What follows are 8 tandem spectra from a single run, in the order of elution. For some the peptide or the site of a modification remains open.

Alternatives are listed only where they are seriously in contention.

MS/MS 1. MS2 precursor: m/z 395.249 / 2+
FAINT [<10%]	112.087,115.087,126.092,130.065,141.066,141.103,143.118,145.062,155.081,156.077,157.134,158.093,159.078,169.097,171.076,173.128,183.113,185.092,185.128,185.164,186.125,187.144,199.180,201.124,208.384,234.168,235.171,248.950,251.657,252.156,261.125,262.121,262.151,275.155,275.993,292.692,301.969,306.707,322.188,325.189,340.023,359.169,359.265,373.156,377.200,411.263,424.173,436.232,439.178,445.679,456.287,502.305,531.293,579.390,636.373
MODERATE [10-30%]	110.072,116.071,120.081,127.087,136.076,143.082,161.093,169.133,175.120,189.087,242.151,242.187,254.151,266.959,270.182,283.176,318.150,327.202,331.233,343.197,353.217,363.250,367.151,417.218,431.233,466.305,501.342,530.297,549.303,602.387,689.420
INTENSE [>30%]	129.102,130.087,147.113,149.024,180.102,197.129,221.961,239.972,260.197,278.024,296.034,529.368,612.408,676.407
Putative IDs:
- M(ox)IGVLIK (more likely than not)
Neutral mass: 788.483 Da
Peak labels: y1-H2O+ (129.102); y1-NH3+ (130.087); y1+ (147.113); b2-CH4SO+ (197.129); y2-H2O+ (242.187); b3-CH4SO+ (254.151); y2+ (260.197); b2+ (261.125); b3+ (318.150); b4-CH4SO+ (353.217); precursor-CH4SO++ (363.250); b4+ (417.218); b5-CH4SO+ (466.305); a5+ (502.305); y5+ (529.368); b5+ (530.297); b6-CH4SO+ (579.390)

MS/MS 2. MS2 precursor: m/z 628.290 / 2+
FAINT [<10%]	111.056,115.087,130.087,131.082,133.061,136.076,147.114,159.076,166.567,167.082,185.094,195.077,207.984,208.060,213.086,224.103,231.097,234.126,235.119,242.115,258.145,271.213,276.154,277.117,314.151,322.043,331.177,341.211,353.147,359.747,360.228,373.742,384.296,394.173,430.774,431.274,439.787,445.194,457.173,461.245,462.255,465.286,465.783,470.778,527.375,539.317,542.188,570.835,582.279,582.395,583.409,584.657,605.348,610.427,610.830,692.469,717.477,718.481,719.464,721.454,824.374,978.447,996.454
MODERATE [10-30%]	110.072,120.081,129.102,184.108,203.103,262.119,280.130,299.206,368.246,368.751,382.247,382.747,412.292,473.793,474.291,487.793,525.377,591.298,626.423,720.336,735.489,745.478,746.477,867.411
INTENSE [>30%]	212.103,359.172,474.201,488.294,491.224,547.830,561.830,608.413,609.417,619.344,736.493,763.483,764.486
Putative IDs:
- GTTEFEESVEK (highly likely)
Calculated mass: 1254.5616 Da; Neutral mass: 1254.565 Da
Peak labels: imm(F) (120.081); y1-H2O+ (129.102); y1-NH3+ (130.087); a2+ (131.082); y1+ (147.114); b2+ (159.076); b3-H2O+ (242.115); y2-H2O+ (258.145); y2+ (276.154); y4+ (462.255); y5+ (591.298); y6+ (720.336); y7+ (867.411); y8-H2O+ (978.447); y8+ (996.454)

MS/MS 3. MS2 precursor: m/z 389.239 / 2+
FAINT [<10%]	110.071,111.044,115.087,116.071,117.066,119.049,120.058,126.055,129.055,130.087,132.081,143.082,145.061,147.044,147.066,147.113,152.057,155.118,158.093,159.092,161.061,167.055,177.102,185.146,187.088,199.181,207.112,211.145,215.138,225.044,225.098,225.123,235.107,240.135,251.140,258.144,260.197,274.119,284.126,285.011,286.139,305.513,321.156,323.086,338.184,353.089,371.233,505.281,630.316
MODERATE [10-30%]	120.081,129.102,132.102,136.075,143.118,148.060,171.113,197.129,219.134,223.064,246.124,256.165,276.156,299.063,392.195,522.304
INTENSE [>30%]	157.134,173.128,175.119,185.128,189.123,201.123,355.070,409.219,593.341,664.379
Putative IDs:
- LAALAYR (highly likely)
Calculated mass: 776.4545 Da; Neutral mass: 776.463 Da
Peak labels: AA-CO internal (115.087); imm(Y) (136.075); AA internal (143.082); a2+ (157.134); y1-NH3+ (158.093); y1+ (175.119); b2+ (185.128); AY-CO internal (207.112); AY internal (235.107); b3+ (256.165); y2-NH3+ (321.156); y2+ (338.184); y3-NH3+ (392.195); y3+ (409.219); y4-NH3+ (505.281); y4+ (522.304); y5+ (593.341); y6+ (664.379)

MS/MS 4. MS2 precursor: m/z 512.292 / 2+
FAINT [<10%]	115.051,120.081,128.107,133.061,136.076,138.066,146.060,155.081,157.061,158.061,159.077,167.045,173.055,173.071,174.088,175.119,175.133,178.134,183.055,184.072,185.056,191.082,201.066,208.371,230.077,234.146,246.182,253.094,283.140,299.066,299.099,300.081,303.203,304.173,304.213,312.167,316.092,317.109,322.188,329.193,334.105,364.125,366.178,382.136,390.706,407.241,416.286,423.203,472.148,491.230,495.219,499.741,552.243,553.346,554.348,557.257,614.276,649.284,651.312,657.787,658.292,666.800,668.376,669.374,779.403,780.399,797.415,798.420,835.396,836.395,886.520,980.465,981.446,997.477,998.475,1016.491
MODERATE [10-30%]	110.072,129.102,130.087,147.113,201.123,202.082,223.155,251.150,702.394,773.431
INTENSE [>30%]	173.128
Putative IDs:
- HLAPYLPGR (more likely than not)
Neutral mass: 1022.569 Da
Peak labels: imm(H) (110.072); imm(Y) (136.076); y1+ (175.119); a2+ (223.155); b2+ (251.150); b3-H2O+ (304.173); y3-NH3+ (312.167); b3+ (322.188); y3+ (329.193); y6+ (702.394); y7+ (773.431); y8+ (886.520)

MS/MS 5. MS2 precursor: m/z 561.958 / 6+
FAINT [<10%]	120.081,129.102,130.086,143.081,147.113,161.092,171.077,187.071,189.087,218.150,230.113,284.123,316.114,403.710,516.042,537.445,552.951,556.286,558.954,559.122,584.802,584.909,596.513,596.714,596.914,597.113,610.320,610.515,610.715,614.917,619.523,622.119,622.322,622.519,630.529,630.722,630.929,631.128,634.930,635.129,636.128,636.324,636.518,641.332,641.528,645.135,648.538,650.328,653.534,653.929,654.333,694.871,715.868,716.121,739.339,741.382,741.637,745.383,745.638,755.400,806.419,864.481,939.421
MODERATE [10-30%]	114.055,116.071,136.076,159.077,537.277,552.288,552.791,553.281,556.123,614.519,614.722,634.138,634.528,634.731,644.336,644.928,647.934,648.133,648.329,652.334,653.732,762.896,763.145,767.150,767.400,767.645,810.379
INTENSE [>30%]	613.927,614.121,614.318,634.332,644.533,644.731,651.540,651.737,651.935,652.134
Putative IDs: unidentified
Neutral mass: 3365.704 Da

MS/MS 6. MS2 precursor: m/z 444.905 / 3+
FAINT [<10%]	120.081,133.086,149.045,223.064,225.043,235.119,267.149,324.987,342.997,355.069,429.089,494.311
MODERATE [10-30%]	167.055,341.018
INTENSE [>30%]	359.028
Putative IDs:
- FFLGTDSAPHLK (about even)
Neutral mass: 1331.693 Da
Peak labels: imm(F) (120.081); a2+ (267.149); y4+ (494.311)

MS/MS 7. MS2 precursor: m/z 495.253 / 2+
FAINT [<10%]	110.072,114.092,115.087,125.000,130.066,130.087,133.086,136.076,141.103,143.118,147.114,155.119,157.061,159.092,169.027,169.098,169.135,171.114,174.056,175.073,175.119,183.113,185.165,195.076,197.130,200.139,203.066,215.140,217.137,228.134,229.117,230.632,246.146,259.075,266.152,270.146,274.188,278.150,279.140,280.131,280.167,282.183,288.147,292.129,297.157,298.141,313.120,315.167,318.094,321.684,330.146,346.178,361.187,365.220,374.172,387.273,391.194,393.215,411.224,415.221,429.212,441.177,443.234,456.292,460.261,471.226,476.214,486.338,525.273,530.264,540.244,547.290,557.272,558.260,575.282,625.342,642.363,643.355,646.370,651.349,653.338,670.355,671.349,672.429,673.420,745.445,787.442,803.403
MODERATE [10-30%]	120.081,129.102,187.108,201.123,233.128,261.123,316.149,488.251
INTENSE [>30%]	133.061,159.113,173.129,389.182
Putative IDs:
- SDDWVLVR (more likely than not)
Neutral mass: 988.491 Da
Peak labels: imm(W) (159.092); a2+ (175.073); y1+ (175.119); b2+ (203.066); y2+ (274.188); b3+ (318.094); y3+ (387.273); y7-NH3++ (443.234); y4+ (486.338); y5+ (672.429); y6+ (787.442)

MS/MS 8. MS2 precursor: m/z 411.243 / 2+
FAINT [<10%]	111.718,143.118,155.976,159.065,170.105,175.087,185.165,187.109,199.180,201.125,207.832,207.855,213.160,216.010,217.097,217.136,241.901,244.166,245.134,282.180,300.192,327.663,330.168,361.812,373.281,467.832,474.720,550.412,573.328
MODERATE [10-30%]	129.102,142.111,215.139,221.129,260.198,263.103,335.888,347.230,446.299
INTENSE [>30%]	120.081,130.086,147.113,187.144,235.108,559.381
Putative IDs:
- DFLVSLK (highly likely)
Calculated mass: 820.4695 Da; Neutral mass: 820.471 Da
Peak labels: imm(F) (120.081); y1-H2O+ (129.102); y1-NH3+ (130.086); y1+ (147.113); LV-CO internal (185.165); VS internal (187.109); SL internal (201.125); LV internal (213.160); y4-NH3++ (215.139); a2+ (235.108); y2+ (260.198); b2+ (263.103); LVS-H2O internal (282.180); LVS internal (300.192); y3+ (347.230); y4+ (446.299); y5+ (559.381)

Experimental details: The proteins underwent trypsin digestion. Fragmentation by HCD; spectra measured on Q Exactive.